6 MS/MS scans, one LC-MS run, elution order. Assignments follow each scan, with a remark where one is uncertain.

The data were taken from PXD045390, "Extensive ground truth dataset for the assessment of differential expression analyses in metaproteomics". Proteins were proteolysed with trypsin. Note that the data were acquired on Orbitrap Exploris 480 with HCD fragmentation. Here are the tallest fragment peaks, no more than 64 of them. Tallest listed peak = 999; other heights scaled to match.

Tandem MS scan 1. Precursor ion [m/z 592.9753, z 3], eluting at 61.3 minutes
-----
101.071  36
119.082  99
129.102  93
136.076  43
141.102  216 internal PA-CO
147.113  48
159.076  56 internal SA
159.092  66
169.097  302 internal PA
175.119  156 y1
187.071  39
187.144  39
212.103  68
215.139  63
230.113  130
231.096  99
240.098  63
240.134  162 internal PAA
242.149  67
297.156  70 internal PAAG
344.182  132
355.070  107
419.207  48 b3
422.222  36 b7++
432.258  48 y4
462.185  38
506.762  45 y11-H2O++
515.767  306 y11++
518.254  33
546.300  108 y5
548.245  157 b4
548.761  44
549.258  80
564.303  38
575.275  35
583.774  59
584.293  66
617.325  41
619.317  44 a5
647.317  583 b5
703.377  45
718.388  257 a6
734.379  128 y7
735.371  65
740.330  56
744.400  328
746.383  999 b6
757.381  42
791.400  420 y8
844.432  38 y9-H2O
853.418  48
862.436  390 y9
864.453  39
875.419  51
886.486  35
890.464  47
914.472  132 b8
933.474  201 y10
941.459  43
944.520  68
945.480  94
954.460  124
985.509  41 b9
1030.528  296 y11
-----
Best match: RFDEVVPAAGSTNSAVR at M+1
P(correct): 99%
Intensity explained: 66%

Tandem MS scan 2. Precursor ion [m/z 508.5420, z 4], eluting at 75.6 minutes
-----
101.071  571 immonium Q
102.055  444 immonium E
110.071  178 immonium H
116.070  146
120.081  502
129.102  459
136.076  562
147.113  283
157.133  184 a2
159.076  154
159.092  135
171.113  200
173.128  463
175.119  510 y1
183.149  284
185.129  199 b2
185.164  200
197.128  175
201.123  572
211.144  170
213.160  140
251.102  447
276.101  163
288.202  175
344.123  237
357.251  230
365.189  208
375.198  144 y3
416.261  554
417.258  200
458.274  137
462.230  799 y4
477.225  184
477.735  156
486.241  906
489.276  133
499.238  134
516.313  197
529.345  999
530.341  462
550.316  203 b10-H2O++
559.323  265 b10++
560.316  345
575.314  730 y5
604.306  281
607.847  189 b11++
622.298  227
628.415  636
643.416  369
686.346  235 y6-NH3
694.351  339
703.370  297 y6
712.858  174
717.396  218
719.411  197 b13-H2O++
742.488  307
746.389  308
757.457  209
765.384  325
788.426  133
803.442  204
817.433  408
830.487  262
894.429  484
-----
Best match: IAHEIKNPLTPIQLSAER at M+1
P(correct): 90%
Intensity explained: 25%

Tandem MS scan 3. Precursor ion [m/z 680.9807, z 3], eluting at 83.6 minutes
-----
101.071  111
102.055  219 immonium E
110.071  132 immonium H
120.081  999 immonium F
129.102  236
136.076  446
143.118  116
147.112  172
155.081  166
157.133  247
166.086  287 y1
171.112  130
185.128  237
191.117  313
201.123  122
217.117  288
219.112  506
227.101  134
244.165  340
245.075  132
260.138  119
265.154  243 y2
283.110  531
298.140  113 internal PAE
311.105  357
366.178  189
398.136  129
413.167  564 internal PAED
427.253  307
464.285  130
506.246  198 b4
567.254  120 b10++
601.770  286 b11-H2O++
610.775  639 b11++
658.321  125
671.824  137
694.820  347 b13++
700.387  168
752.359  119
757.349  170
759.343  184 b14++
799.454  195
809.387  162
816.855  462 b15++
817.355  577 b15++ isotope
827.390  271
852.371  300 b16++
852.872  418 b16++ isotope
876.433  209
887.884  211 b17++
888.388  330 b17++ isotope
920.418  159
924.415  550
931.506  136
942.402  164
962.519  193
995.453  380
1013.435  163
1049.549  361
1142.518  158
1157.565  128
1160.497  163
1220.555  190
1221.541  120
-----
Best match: RPDHPWEGSASPAEDAAVF at M+2
P(correct): 99%
Intensity explained: 40% | Protein: Universal stress protein (uspF, Q1M927)

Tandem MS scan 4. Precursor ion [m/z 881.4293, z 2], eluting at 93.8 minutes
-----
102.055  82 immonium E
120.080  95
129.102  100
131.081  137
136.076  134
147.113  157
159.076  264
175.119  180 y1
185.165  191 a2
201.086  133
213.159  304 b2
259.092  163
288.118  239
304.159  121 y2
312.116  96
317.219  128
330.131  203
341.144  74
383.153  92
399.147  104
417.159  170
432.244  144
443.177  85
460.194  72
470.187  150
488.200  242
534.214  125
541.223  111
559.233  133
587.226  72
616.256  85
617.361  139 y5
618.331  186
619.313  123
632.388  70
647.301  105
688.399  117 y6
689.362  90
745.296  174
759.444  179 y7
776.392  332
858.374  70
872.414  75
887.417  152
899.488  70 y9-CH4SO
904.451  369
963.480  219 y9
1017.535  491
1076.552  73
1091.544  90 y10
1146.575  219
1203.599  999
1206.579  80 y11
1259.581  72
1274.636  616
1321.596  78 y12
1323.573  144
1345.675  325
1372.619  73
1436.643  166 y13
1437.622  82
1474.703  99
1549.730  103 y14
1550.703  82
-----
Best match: VLLDDDQGM[+15.9949]AASLIER
P(correct): 45%
Not ruled out: VLLDDDQGM[+15.9949]AASLLER (confidence 45%)
The sequence fits with Ile and with Leu.

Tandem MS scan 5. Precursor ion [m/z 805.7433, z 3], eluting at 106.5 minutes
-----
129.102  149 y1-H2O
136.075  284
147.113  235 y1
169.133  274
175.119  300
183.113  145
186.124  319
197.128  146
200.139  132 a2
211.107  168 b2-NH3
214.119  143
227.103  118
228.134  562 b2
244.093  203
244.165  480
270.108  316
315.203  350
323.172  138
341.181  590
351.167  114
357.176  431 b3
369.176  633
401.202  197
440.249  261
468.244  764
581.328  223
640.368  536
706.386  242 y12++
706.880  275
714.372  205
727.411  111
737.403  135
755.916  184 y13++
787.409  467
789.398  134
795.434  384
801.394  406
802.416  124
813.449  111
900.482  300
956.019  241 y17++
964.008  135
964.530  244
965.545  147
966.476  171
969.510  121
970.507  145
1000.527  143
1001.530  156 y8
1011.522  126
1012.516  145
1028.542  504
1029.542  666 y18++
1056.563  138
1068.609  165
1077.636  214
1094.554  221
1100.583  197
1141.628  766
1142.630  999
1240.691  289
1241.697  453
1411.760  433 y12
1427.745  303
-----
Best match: LNEM[+15.9949]SDVVVPELAWQMGRPVK at M+1
P(correct): 85%
Intensity explained: 20%

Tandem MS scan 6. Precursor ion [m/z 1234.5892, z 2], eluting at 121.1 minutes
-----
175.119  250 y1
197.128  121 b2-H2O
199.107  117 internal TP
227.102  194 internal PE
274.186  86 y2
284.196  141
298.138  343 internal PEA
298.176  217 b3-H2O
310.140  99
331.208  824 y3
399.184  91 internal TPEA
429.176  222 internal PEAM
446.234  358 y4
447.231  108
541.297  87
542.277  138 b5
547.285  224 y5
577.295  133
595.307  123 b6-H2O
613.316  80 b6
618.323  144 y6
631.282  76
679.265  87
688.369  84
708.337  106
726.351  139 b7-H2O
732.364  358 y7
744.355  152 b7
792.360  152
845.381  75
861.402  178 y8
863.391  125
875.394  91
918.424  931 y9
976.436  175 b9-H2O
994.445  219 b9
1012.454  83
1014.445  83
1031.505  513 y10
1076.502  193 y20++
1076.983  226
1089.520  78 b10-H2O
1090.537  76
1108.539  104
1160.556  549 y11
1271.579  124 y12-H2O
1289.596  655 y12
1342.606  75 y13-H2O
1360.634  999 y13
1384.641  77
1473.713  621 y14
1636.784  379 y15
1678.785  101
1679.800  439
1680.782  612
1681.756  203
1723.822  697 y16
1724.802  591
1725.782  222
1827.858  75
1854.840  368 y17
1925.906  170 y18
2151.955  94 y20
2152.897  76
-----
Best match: LTTPEAMSYLAEELGENATN[+0.9840]GVR at M+1
P(correct): 90%
Intensity explained: 72%